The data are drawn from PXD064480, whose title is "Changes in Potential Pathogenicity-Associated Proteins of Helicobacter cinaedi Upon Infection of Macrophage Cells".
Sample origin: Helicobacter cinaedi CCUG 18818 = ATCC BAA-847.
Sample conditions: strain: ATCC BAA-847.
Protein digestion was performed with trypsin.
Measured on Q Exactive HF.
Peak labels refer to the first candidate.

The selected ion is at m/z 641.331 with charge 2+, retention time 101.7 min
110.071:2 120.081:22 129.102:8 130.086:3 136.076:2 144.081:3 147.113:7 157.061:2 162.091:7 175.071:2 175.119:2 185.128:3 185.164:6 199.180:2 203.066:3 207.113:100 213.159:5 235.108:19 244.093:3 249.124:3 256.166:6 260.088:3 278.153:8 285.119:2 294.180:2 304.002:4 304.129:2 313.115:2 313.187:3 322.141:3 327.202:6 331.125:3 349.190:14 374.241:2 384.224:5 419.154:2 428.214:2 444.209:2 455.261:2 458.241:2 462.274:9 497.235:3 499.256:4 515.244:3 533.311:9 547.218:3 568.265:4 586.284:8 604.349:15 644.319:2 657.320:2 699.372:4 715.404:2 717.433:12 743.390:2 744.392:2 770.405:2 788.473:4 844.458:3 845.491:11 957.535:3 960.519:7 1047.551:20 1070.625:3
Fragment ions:
y1 +K	147.113
y2 +M	278.153
y3 +A	349.190
y4 +I	462.274
y5 +A	533.311
y6 +A	604.349
y7 +L	717.433
y8 +A	788.473
y9 +G	845.491
y10 +N[+0.9840]	960.519
y11 +S	1047.551
b2 +SF	235.108
b3 +S	322.141
y1-H2O	129.102
y1-NH3	130.086
b3-H2O	304.129
b4-H2O	419.154
b6-H2O	547.218
a2	207.113
int SN[+0.9840]-CO	175.071
int AL	185.128
int SN[+0.9840]	203.066
int N[+0.9840]GA	244.093
int ALA	256.166
int SN[+0.9840]G	260.088
int GALA	313.187
int ALAA	327.202
int SN[+0.9840]GA	331.125
F immonium	120.081
Call: SFSN[+0.9840]GALAAIAMK
Confidence: confident
PTMs: deamidation on N4; Elemental formula: C56H92N14O18S; Calculated mass: 1280.6435 Da; Backbone bonds with an ion: 11 of 12; Measured neutral mass: 1280.647 Da